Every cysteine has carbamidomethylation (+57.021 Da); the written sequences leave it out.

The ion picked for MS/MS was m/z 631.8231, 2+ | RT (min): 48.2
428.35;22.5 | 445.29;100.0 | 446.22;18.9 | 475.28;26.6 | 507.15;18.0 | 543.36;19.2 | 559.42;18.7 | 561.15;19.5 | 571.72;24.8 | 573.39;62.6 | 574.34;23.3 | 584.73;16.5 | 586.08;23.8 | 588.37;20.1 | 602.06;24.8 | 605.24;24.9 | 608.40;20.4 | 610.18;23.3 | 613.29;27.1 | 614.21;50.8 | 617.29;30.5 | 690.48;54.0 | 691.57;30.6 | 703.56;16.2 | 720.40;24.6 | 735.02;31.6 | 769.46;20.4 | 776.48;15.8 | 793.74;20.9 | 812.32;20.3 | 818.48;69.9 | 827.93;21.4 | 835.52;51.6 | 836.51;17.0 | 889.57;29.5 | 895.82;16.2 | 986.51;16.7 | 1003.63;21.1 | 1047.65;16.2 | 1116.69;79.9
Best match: TNVLDFQANIQ 99%
Modified residues: none; Chemical formula: C55H87N15O19; Mass error: +1.1 ppm; Source protein: Uncharacterized protein (ACA1_020920, L8GTU9); Protein positions: 74-84
Fragment annotation:
y4 445.29
y5 573.39
y6 720.40
y7 835.52
y9 1047.65
b4 428.35
b5 543.36
b6 690.48
b7 818.48
b8 889.57
b9 1003.63
b10 1116.69
b9-NH3 986.51
y4 isotope 446.22
y5 isotope 574.34
b6 isotope 691.57
y7 isotope 836.51

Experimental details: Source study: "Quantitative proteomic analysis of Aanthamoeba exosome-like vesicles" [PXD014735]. Taxonomy: Acanthamoeba castellanii. The study characterises extracellular vesicles released by the free-living amoeba Acanthamoeba castellanii and tests their effects on host cells. Vesicles purified from culture supernatant were profiled by label-free LC-MS/MS proteomics in a single run. The sample: strain: ATCC 30010; material: extracellular vesicles from culture supernatant; medium: PYG medium (proteose peptone yeast extract glucose); extract: exosome-like vesicle protein, trypsin digest, desalted. The digesting enzyme was trypsin. Measured on LTQ Orbitrap (CID). Fragment tolerance: 0.5 m/z.